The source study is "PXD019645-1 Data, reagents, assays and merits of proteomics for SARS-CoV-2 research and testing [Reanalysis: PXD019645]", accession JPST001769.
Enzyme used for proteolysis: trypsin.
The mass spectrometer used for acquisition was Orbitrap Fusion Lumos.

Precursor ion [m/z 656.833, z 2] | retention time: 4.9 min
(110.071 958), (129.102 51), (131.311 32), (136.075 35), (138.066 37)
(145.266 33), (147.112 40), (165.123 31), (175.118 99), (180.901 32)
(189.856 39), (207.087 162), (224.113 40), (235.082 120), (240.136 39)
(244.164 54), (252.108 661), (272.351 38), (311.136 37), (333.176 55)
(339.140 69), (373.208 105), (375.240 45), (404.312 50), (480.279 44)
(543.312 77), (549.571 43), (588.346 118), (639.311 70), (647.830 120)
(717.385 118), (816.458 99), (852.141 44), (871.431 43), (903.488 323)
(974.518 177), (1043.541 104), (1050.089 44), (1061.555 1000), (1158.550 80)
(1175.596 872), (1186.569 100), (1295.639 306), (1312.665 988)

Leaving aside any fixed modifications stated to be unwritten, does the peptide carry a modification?
No, nothing to report.

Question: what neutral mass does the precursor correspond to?
1311.651 Da, where the mass equals 2 times (m/z − 1.00728).

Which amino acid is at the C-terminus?
Arginine, symbol R.

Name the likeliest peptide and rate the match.
  HNSASVENVSLR (prob. 99%)

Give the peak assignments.
imm. H 110.071, y1 175.118, a2 224.113, b2-NH3 235.082, b2 252.108, b3 339.140, y5 588.346, precursor-H2O++ 647.830, y6 717.385, y7 816.458, y8 903.488, y9 974.518, y10-H2O 1043.541, y10 1061.555, y11 1175.596

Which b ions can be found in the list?
b2 and b3.

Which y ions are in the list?
y1, y5, y6, y7, y8, y9, y10 and y11.

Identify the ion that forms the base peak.
You are looking at y10 at m/z 1061.555, which corresponds to the last 10 residues (SASVENVSLR), charge 1+.